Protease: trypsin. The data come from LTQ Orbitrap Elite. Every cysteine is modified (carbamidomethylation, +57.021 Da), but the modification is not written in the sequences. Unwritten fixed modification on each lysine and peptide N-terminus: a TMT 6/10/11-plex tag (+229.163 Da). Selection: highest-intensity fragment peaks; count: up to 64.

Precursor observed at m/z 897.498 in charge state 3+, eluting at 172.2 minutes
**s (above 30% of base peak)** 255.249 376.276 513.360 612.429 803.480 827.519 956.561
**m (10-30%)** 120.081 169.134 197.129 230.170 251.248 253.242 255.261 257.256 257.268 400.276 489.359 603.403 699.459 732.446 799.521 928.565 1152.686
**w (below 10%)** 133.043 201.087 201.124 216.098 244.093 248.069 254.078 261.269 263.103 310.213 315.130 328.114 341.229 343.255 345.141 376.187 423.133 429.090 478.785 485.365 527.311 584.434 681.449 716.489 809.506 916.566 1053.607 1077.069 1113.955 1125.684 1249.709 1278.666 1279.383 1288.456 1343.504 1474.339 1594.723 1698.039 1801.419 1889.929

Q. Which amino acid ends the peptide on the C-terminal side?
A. Lysine, symbol K.

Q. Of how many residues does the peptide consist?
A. It contains 20 residues.

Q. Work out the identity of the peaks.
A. [(376.276, "y(1) +K"), (489.359, "y(2) +I"), (603.403, "y(3) +N"), (732.446, "y(4) +E"), (803.480, "y(5) +A"), (916.566, "y(6) +I"), (1278.666, "y(9) +DCS"), (343.255, "b(1) +I"), (400.276, "b(2) +G"), (513.360, "b(3) +I"), (612.429, "b(4) +V"), (699.459, "b(5) +S"), (827.519, "b(6) +Q"), (956.561, "b(7) +E"), (1053.607, "b(8) +P"), (1152.686, "b(9) +V"), (681.449, "b(5)-H2O"), (809.506, "b(6)-H2O"), (485.365, "a(3)"), (584.434, "a(4)"), (799.521, "a(6)"), (928.565, "a(7)"), (169.134, "internal PV-CO"), (197.129, "internal PV"), (201.087, "internal AE"), (201.124, "internal SI"), (216.098, "internal SQ"), (244.093, "internal EN"), (248.069, "internal CS"), (263.103, "internal FD"), (310.213, "internal PVL"), (315.130, "internal AEN"), (345.141, "internal SQE"), (376.187, "internal LFD"), (423.133, "internal FDC"), (120.081, "imm(F)"), (133.043, "imm(C(cam))"), (230.170, "intact tag")]

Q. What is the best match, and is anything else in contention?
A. IGIVSQEPVLFDCSIAENIK, almost certain, 99%